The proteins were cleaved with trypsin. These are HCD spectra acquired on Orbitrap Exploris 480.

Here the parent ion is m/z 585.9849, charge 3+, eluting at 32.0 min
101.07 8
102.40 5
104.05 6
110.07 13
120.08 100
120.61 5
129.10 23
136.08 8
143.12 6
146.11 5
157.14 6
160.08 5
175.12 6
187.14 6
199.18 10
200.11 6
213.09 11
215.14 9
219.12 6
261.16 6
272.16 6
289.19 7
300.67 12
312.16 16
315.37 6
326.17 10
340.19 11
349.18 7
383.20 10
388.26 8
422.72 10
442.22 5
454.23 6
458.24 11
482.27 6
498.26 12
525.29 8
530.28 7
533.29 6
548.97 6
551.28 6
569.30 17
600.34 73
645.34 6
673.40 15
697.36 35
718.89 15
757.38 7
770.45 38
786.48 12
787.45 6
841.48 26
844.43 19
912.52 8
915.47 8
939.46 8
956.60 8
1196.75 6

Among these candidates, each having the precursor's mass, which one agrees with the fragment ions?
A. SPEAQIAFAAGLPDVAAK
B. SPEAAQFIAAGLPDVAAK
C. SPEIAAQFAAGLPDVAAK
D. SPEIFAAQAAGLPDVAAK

Choice C (SPEIAAQFAAGLPDVAAK).

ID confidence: very strong
Fragment ions:
101.07: immonium Q
120.08: immonium F
129.10: y1-H2O
200.11: int AQ
213.09: int PD
219.12: int FA
272.16: y3-NH3
289.19: y3
300.67: y6++
312.16: int PDV
326.17: int LPD
340.19: int PEI
383.20: int GLPD
388.26: y4
454.23: int PDVAA
482.27: int PEIAA
498.26: b5
551.28: b6-H2O
569.30: b6
600.34: y6
697.36: b7
770.45: y8
841.48: y9
844.43: b8
912.52: y10
915.47: b9